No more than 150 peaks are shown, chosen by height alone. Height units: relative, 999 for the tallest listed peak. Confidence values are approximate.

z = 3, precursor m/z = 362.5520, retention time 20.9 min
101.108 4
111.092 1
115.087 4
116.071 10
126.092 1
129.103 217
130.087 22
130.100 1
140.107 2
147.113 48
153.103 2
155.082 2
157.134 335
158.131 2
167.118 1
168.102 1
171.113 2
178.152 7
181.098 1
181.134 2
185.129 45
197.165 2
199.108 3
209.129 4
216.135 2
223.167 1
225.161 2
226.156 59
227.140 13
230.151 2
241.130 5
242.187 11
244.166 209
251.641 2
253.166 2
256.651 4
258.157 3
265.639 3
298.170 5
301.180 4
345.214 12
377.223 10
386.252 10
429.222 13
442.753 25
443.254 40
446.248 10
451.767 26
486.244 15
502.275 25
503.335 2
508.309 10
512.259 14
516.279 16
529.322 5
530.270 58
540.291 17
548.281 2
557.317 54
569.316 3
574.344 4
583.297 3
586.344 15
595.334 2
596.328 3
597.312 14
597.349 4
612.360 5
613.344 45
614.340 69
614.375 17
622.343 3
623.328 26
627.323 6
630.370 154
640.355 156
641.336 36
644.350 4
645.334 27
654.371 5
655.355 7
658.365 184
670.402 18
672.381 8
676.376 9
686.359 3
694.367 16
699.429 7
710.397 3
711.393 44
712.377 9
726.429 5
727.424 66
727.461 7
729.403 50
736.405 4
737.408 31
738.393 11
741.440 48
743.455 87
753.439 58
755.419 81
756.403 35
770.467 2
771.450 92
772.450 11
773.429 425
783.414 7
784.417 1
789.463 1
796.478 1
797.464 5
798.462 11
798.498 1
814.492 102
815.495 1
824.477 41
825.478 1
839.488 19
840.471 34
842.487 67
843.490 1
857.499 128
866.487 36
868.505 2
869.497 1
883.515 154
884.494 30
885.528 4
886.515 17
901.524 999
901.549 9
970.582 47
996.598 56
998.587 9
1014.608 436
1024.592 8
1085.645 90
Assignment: ALKTRGNTPK (prob. 0.99)
PTMs: none
Chemical formula: C46H84N16O14
Calculated mass: 1084.6353 Da
Precursor error: -1.0 ppm
Cleavages seen: 8 of 9
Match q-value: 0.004
Source protein: Nucleolar protein 56 (NOP56, O00567)
Position in protein: 338-347
Precursor neutral mass: 1084.634 Da
Annotated peaks:
- 101.108: K immonium
- 129.103: y1-H2O
- 130.087: y1-NH3
- 147.113: y1
- 157.134: a2
- 167.118: b2-H2O
- 171.113: int TP-CO
- 181.098: int TP-H2O
- 185.129: b2
- 199.108: int TP
- 226.156: y2-H2O
- 227.140: y2-NH3
- 230.151: int KT
- 242.187: int LK
- 244.166: y2
- 258.157: int TR
- 301.180: y8+++
- 345.214: y3
- 386.252: int KTR
- 429.222: int TRGN
- 442.753: y8-NH3++
- 516.279: y5
- 654.371: y6-H2O
- 655.355: y6-NH3
- 672.381: y6
- 741.440: b7
- 755.419: y7-H2O
- 756.403: y7-NH3
- 773.429: y7
- 814.492: a8
- 815.495: a8 13C
- 824.477: b8-H2O
- 825.478: b8-H2O 13C
- 842.487: b8
- 843.490: b8 13C
- 883.515: y8-H2O
- 884.494: y8-NH3
- 901.524: y8
- 996.598: y9-H2O
- 1014.608: y9
- 1085.645: precursor

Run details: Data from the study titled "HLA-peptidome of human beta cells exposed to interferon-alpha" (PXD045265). Organism: Homo sapiens. Sample conditions: strain: ECN90 beta-cell line; material: pancreatic beta cells; treatment: interferon-alpha; fraction: even HPLC fractions pool. Enzyme: none (no digestion step). Measurements were performed with Q Exactive HF as the instrument.